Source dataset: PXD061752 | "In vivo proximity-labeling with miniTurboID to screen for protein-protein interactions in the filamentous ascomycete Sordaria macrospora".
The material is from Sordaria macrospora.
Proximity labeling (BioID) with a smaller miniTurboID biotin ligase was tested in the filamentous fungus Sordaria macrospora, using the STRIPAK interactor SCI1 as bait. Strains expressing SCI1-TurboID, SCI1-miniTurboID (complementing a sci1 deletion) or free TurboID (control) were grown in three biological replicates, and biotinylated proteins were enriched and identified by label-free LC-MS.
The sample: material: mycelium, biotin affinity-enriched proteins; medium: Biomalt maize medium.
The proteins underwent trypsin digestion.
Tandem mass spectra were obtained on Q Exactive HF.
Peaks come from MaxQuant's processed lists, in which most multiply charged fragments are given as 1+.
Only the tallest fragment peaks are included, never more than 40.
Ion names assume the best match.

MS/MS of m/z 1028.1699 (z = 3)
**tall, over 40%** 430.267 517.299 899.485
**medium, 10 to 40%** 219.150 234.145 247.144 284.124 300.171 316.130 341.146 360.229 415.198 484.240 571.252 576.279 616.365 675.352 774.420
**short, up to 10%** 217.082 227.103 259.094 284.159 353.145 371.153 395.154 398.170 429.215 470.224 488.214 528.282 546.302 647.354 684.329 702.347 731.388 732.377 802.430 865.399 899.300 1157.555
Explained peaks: y(2) = 234.145, y(4) = 430.267, y(5) = 517.299, y(6) = 616.365, y(7) = 731.388, y(8) = 802.430, y(9) = 899.485, b(2) = 247.144, b(3) = 360.229, b(5) = 675.352, b(6) = 774.420, y(6)-NH3^2 = 300.171, a(2) = 219.150, a(5) = 647.354, int. TD = 217.082, int. PE = 227.103, int. EE = 259.094, int. PAD = 284.124, int. VSP = 284.159, int. WE = 316.130, int. PEN = 341.146, int. WEV = 415.198, int. IWE = 429.215, int. PADVS = 470.224, int. PENF = 488.214, int. IWEV = 528.282, int. FIWE = 576.279, int. PENFTL = 702.347
Top hit: VFIWEVPENFTLYTDAEEPADVSPVSK
ID confidence: 0.99
Other contenders: n/a
Calculated mass: 3081.4859 Da | Precursor error: +0.6 ppm | Bond coverage: 11 of 26 | Protein: Coronin (SMACR_02227, A0A8S8ZN49) | Protein positions: 106-132 | Species: Sordaria macrospora | Precursor neutral mass: 3081.488 Da | Order not shown by the fragments: V1-F2, W4-E5, P7-E18, P24-V25, S26-K27